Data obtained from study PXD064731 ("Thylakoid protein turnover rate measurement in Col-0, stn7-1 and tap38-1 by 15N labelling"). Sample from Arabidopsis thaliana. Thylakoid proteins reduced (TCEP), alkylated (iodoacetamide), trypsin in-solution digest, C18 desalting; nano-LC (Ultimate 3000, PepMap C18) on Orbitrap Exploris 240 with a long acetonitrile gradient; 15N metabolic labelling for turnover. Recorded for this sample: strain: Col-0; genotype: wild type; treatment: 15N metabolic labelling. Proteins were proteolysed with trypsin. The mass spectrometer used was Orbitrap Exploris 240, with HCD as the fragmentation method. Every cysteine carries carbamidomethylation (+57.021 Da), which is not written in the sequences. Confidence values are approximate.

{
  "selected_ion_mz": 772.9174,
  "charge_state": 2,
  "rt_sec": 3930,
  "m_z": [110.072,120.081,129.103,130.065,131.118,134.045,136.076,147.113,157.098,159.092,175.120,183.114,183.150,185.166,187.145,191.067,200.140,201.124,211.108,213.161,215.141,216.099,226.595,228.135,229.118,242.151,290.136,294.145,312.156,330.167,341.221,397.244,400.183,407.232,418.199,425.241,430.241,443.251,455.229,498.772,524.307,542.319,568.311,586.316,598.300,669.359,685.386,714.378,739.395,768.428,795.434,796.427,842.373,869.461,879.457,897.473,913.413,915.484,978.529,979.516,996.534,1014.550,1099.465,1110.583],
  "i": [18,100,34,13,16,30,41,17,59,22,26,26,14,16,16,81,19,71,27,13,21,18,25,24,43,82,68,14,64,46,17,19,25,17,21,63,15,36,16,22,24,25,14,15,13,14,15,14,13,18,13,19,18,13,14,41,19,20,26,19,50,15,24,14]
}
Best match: EVTIVNTGTVLQVGD
Confidence: 99%
Formula: C66H113N17O25
Precursor mass error: +7.0 ppm
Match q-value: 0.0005
Organism: Arabidopsis thaliana
Cleavage: one end was not made by the enzyme
Stretches of unproven order: E1-V2, N6-T9
Interpreted peaks: {"134.045": "y1", "191.067": "y2", "290.136": "y3", "418.199": "y4", "229.118": "b2", "330.167": "b3", "443.251": "b4", "542.319": "b5", "915.484": "b9", "1014.550": "b10", "400.183": "y4-H2O", "211.108": "b2-H2O", "312.156": "b3-H2O", "425.241": "b4-H2O", "524.307": "b5-H2O", "739.395": "b7-H2O", "796.427": "b8-H2O", "897.473": "b9-H2O", "996.534": "b10-H2O", "201.124": "a2", "129.103": "internal-VG-CO", "157.098": "internal-VG", "185.166": "internal-IV-CO", "187.145": "internal-TI-CO", "200.140": "internal-QV-CO", "213.161": "internal-IV", "215.141": "internal-TI", "216.099": "internal-NT", "228.135": "internal-QV", "242.151": "internal-LQ", "341.221": "internal-VLQ"}